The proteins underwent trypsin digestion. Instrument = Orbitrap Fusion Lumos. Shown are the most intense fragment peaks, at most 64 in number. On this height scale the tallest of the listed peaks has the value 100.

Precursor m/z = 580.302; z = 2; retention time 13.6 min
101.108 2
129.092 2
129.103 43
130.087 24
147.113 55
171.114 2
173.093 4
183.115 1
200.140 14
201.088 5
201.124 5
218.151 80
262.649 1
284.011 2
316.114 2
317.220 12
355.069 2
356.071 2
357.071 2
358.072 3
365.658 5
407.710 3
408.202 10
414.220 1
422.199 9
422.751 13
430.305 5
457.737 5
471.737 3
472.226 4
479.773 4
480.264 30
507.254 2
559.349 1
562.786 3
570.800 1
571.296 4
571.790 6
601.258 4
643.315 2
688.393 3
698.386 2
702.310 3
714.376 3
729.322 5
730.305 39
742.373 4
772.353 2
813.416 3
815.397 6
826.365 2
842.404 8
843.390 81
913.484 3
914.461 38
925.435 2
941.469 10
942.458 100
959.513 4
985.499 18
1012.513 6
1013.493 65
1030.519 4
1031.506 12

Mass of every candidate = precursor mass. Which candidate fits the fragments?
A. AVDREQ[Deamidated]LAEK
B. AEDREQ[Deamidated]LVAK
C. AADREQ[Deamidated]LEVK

Option B, AEDREQ[Deamidated]LVAK. b and y ions matched: 5 for A, 20 for B and 3 for C.

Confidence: very high
Ions assigned: 942.46 -> b8+, 843.39 -> b7+, 218.15 -> y2+, 1013.49 -> b9+, 147.11 -> y1+, 129.10 -> y1-H2O+, 730.31 -> b6+, 914.46 -> a8+, 480.26 -> y8++, 130.09 -> y1-NH3+, 985.50 -> a9+, 200.14 -> y2-H2O+, 422.75 -> y7++, 317.22 -> y3+, 422.20 -> b7++, 815.40 -> a7+, 571.79 -> precursor-NH3++, 430.31 -> y4+, 365.66 -> b6++, 201.12 -> y2-NH3+, 201.09 -> b2+, 601.26 -> b5+, 571.30 -> precursor-H2O++, 959.51 -> y8+, 173.09 -> a2+, 702.31 -> a6+, 471.74 -> b8++, 688.39 -> y6+, 925.44 -> b8-NH3+, 171.11 -> int VA, 101.11 -> immonium K, 826.37 -> b7-NH3+, 507.25 -> b9++, 316.11 -> b3+, 559.35 -> y5+